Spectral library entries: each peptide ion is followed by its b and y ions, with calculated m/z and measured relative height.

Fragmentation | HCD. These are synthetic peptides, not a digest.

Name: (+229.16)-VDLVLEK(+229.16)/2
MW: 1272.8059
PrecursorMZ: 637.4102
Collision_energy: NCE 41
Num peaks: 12
329.24 20 b1+
376.28 42 y1+
444.27 100 b2+
505.32 24 y2+
557.35 50 b3+
618.40 34 y3+
656.42 51 b4+
717.47 15 y4+
769.50 18 b5+
830.55 18 y5+
898.54 12 b6+
945.58 16 y6+

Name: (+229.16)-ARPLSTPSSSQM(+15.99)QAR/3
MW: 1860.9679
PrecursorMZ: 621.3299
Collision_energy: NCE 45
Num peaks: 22
175.12 100 y1+
229.16 19 b2++
246.16 23 y2+
261.13 2 y4++
277.68 5 b3++
301.21 22 b1+
334.23 6 b4++
374.21 27 y3+
377.74 16 b5++
428.27 27 b6++
457.31 14 b2+
476.79 5 b7++
520.31 30 b8++
563.82 28 b9++
607.34 31 b10++
671.37 27 b11++
754.48 5 b5+
855.52 14 b6+
910.40 3 y8+
1039.61 6 b8+
1126.64 3 b9+
1213.67 9 b10+

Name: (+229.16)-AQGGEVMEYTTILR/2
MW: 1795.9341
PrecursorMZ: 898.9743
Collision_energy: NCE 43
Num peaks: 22
175.12 100 y1+
288.20 17 y2+
301.21 77 b1+
429.27 35 b2+
486.29 13 b3+
502.33 13 y4+
543.31 14 b4+
603.38 8 y5+
672.35 98 b5+
766.45 26 y6+
771.42 79 b6+
895.49 7 y7+
902.46 36 b7+
1026.53 8 y8+
1031.50 42 b8+
1125.60 10 y9+
1194.57 8 b9+
1295.61 3 b10+
1311.66 4 y11+
1368.68 11 y12+
1496.74 2 y13+
1622.83 5 b13+

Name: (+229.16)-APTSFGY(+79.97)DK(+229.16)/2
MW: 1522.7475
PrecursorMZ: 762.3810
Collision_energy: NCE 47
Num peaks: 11
301.21 100 b1+
376.28 77 y1+
398.26 8 b2+
491.30 17 y2+
499.31 9 b3+
586.34 9 b4+
733.41 4 b5+
734.33 3 y3+
790.43 3 b6+
791.35 10 y4+
1025.45 2 y6+

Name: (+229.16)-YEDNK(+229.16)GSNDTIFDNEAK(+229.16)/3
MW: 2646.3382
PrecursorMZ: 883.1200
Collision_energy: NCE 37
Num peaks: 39
376.28 63 y1+
393.23 25 b1+
447.31 65 y2+
522.28 21 b2+
554.81 10 b5++
576.36 18 y3+
583.32 6 b6++
583.82 5 y8++
626.83 7 b7++
637.30 69 b3+
683.85 11 b8++
690.40 59 y4+
741.37 100 b9++
741.87 88 y11++
751.35 10 b4+
770.38 15 y12++
791.89 31 b10++
805.43 26 y5+
848.43 11 b11++
921.97 4 b12++
949.01 1 y13++
952.49 34 y6+
979.48 13 b13++
1006.03 6 y14++
1036.50 3 b14++
1063.54 1 y15++
1065.58 7 y7+
1101.02 2 b15++
1108.60 2 b5+
1128.06 2 y16++
1136.54 1 b16++
1165.63 2 b6+
1166.63 14 y8+
1281.65 3 y9+
1395.70 1 y10+
1481.73 4 b9+
1482.73 4 y11+
1539.75 5 y12+
1582.77 1 b10+